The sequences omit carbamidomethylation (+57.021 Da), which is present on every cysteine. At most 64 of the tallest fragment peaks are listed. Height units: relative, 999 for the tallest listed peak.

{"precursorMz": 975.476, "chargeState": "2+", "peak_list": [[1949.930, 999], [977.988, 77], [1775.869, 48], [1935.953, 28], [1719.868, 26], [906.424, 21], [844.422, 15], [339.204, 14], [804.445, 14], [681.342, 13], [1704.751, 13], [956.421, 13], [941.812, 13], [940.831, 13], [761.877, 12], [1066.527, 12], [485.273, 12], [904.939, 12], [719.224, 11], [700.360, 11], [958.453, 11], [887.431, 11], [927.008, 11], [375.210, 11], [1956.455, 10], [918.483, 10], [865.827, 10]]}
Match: SSGPALWWM[Oxidation]NGSGK[hydroxyisobutyryl]EIK [doubtful] / SSGPALWWM[Oxidation]NGSGKEIK[hydroxyisobutyryl] [doubtful]
Measured neutral mass: 1948.937 Da
Interpreted peaks, taking the likeliest candidate:
m/z 681.342: b7-H2O+
m/z 804.445: y7+
m/z 918.483: y8+
m/z 1775.869: y15+
m/z 1949.930: parent+

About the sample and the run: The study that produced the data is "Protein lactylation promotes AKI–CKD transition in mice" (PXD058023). Organism: Mus musculus. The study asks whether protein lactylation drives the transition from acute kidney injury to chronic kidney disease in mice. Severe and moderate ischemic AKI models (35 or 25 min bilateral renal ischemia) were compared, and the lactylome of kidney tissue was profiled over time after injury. Sample conditions: material: kidney. Enzyme: trypsin. For these measurements the instrument was timsTOF Pro. Fragments with a clear isotope pattern were recalculated as singly charged ions.